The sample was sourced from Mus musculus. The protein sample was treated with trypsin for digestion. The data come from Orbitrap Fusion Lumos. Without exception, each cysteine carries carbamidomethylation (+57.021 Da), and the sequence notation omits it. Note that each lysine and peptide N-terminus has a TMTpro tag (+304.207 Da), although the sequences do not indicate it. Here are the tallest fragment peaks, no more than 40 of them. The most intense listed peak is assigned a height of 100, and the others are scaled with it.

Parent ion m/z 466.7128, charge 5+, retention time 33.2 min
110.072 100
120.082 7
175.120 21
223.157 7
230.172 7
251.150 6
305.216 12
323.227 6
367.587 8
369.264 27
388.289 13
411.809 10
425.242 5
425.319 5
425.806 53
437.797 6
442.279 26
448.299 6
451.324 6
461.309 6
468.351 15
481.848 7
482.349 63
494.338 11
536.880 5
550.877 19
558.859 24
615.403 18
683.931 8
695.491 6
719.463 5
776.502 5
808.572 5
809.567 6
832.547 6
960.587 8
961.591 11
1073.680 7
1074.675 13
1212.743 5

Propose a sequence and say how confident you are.
#1 KLIHLEIKPAVR [confident]

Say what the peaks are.
175.12 (y1), 442.28 (y4), 437.80 (y5²⁺), 494.34 (y6²⁺), 558.86 (y7²⁺), 615.40 (y8²⁺), 683.93 (y9²⁺), 369.26 (b1²⁺), 425.81 (b2²⁺), 482.35 (b3²⁺), 550.88 (b4²⁺), 367.59 (b4³⁺), 448.30 (b6³⁺), 223.16 (int(IH-CO)), 251.15 (int(IH)), 110.07 (immonium H), 305.22 (tag ion)

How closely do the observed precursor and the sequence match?
The computed m/z is 466.7111; the error is therefore +3.7 ppm.